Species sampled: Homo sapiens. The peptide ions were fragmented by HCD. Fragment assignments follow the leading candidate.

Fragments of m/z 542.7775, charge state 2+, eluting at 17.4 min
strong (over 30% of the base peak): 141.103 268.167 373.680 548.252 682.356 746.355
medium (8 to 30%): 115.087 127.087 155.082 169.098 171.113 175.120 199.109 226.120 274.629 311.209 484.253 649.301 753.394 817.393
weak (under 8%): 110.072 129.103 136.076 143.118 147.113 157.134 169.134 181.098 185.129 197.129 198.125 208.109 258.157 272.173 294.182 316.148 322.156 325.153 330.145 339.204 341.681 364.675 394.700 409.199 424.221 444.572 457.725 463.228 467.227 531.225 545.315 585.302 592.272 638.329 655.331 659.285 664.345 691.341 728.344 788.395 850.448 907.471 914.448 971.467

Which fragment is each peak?
175.120: y1 +R; 322.156: y2 +M(+15.99); 548.252: y4 +PE; 649.301: y5 +T; 325.153: y5²⁺; 746.355: y6 +P; 373.680: y6²⁺; 817.393: y7 +A; 409.199: y7²⁺; 914.448: y8 +P; 457.725: y8²⁺; 971.467: y9 +G; 171.113: b2 +LG; 268.167: b3 +P; 339.204: b4 +A; 258.157: y2-CH4SO; 484.253: y4-CH4SO; 531.225: y4-NH3; 585.302: y5-CH4SO; 316.148: y5-H2O²⁺; 682.356: y6-CH4SO; 728.344: y6-H2O; 341.681: y6-CH4SO²⁺; 364.675: y6-H2O²⁺; 753.394: y7-CH4SO; 850.448: y8-CH4SO; 907.471: y9-CH4SO; 143.118: a2; 311.209: a4; 127.087: int GP-CO; 141.103: int PA-CO; 155.082: int GP; 169.098: int PA; 181.098: int PT-H2O; 199.109: int PT; 226.120: int GPA

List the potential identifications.
LGPAPTPEM(+15.99)R
Match confidence: 99%

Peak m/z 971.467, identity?
The peak at m/z 971.467 is assigned to y9, which represents the last 9 residues (GPAPTPEMR), charge 1+.

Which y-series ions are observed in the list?
y1, y2, y4, y5, y6, y7, y8 and y9.

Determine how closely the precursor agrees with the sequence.
Referenced to the computed m/z of 542.7764, the error is +2.0 ppm.